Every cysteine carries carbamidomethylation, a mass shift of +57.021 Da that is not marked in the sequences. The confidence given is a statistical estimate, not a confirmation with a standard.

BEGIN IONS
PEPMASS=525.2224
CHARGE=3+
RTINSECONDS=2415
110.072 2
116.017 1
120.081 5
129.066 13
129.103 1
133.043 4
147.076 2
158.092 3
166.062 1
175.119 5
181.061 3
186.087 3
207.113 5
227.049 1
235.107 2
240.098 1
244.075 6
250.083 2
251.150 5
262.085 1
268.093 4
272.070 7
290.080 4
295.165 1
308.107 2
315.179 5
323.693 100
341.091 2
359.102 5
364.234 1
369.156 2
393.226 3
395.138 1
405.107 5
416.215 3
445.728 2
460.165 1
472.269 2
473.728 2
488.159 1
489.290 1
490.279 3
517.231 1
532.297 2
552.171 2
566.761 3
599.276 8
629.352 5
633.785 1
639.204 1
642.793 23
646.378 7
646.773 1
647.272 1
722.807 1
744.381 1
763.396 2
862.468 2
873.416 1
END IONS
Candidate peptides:
1. ECSFCEDPRFAR: 99%
Formula: C65H96N20O22S2; Theoretical neutral mass: 1572.6449 Da; Precursor mass error: +0.3 ppm; Matched intensity: 74%; Backbone bonds with an ion: 7 of 11; Residues whose order the peaks leave open: F4-C5, E6-D7, P8-R9, F10-A11
Assigned peaks: 120.081 is immonium F | 133.043 is immonium C(cam) | 158.092 is y1-NH3 | 175.119 is y1 | 207.113 is int SF-CO | 235.107 is int SF | 262.085 is a2 | 272.070 is b2-H2O | 290.080 is b2 | 308.107 is int FC | 315.179 is y5-NH3++ | 323.693 is y5++ | 359.102 is b3-H2O | 393.226 is y3 | 395.138 is int CSF | 405.107 is int CED | 445.728 is y7++ | 472.269 is int PRFA | 517.231 is y8-NH3++ | 532.297 is y4-NH3 | 552.171 is int FCED | 599.276 is y9++ | 629.352 is y5-NH3 | 633.785 is y10-H2O++ | 642.793 is y10++ | 646.378 is y5 | 722.807 is y11++ | 744.381 is y6-NH3 | 873.416 is y7-NH3

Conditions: The sample was sourced from Homo sapiens. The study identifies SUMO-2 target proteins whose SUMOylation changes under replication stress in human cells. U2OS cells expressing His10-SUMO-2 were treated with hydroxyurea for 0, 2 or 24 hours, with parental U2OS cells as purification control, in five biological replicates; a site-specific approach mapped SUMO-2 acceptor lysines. Sample details: strain: U2OS; treatment: untreated; time: 0 h; extract: His10-SUMO-2 conjugate purification (denaturing). Digested with trypsin. The method of fragmentation was HCD.